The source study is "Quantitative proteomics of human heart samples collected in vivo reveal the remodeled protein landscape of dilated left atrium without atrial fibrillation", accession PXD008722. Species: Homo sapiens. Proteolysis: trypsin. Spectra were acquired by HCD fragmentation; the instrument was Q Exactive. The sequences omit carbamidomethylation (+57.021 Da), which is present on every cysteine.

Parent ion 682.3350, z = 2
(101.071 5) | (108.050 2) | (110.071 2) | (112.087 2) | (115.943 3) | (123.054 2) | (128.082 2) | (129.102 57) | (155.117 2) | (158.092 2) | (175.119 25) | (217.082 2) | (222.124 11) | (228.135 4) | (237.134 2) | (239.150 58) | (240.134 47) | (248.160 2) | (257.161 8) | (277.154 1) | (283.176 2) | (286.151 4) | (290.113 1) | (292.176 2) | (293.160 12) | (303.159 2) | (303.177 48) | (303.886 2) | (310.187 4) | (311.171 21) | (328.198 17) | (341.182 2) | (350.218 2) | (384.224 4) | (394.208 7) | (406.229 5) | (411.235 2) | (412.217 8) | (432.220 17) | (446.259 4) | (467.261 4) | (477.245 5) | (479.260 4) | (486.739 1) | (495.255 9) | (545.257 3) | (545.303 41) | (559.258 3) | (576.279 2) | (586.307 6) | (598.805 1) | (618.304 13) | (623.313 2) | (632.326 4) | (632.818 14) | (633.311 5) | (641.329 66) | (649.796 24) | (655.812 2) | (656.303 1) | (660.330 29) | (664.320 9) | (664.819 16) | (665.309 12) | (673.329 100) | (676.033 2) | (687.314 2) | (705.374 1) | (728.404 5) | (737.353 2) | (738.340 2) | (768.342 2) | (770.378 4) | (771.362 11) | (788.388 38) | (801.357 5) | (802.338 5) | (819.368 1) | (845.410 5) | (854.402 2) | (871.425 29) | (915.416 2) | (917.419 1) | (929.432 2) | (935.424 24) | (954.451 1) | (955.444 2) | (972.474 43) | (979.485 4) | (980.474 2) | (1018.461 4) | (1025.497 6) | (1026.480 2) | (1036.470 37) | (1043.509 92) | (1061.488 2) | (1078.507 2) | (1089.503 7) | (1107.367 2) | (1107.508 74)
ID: QKATM[+15.9949]QDLEQR (99%)
Mods: oxidation on M5
Calculated monoisotopic mass: 1362.6562 Da
Bond coverage: 10 of 10
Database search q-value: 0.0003
From protein: Dystrophin (DMD, P11532)
Protein positions: 2513-2523
Explained peaks: 175.119: y1; 303.177: y2; 432.220: y3; 545.303: y4; 660.330: y5; 788.388: y6; 935.424: y7; 1036.470: y8; 1107.508: y9; 618.304: y10++; 257.161: b2; 328.198: b3; 576.279: b5; 819.368: b7; 1061.488: b9; 158.092: y1-NH3; 286.151: y2-NH3; 770.378: y6-H2O; 771.362: y6-NH3; 871.425: y7-CH4SO; 917.419: y7-H2O; 972.474: y8-CH4SO; 1018.461: y8-H2O; 1043.509: y9-CH4SO; 1089.503: y9-H2O; 545.257: y9-H2O++; 586.307: y10-CH4SO++; 239.150: b2-H2O; 240.134: b2-NH3; 310.187: b3-H2O; 311.171: b3-NH3; 411.235: b4-H2O; 412.217: b4-NH3; 559.258: b5-NH3; 687.314: b6-NH3; 801.357: b7-H2O; 802.338: b7-NH3; 915.416: b8-NH3; 101.071: a1; 673.329: precursor-H2O++; 112.087: imm(R-NH3)